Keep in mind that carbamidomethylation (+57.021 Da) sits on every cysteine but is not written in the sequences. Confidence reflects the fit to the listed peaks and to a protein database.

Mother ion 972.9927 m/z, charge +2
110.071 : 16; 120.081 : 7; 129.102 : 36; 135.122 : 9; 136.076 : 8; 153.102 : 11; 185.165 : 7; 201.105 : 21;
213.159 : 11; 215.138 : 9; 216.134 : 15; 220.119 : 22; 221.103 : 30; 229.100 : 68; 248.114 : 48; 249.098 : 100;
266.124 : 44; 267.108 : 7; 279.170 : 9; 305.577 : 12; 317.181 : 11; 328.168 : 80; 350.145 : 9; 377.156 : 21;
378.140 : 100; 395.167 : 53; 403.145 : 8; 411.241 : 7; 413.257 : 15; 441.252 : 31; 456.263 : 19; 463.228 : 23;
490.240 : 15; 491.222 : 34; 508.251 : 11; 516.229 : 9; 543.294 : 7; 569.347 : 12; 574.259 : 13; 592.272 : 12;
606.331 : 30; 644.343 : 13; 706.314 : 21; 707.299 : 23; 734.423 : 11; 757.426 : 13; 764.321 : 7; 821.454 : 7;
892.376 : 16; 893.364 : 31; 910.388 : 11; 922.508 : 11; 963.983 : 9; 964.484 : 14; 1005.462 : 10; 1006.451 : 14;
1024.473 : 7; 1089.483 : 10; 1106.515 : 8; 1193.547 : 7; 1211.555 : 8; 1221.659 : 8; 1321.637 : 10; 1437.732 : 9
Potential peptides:
1) QHEITDGEITSKPMVLF (99%)
Modified residues: none
Chemical formula: C86H137N21O28S
Mass error: +2.4 ppm
Explained intensity: 80%
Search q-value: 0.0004
Organism: Mus musculus
Neutral mass: 1943.971 Da
Termini: one end was not made by the enzyme
Order taken from the database: Q1-H2, T5-D6, G7-E8, P13-V15, L16-F17
Matched peaks: y(2) at 279.170, y(5) at 606.331, y(6) at 734.423, y(7) at 821.454, y(8) at 922.508, y(11) at 1221.659, y(13) at 1437.732, b(2) at 266.124, b(3) at 395.167, b(4) at 508.251, b(8) at 910.388, b(11) at 1211.555, b(2)-H2O at 248.114, b(2)-NH3 at 249.098, b(3)-H2O at 377.156, b(3)-NH3 at 378.140, b(4)-H2O at 490.240, b(4)-NH3 at 491.222, b(5)-NH3 at 592.272, b(6)-H2O at 706.314, b(6)-NH3 at 707.299, b(7)-NH3 at 764.321, b(8)-H2O at 892.376, b(8)-NH3 at 893.364, b(9)-H2O at 1005.462, b(9)-NH3 at 1006.451, b(10)-H2O at 1106.515, b(11)-H2O at 1193.547, b(12)-H2O at 1321.637, p-H2O++ at 963.983, p-NH3++ at 964.484, internal VL-CO at 185.165, internal PM-CO at 201.105, internal VL at 213.159, internal IT at 215.138, internal SK at 216.134, internal PM at 229.100, internal HE at 267.108, internal TSK at 317.181, internal PMV at 328.168, internal TDGE at 403.145, internal PMVL at 441.252, internal KPMV at 456.263, Imm-H at 110.071, Imm-F at 120.081

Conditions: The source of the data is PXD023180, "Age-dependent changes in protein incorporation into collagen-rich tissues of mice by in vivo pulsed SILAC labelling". Source organism: Mus musculus. Recorded for this sample: treatment: pulsed SILAC heavy lysine diet. Proteins were cut into peptides with trypsin. Fragmentation | HCD.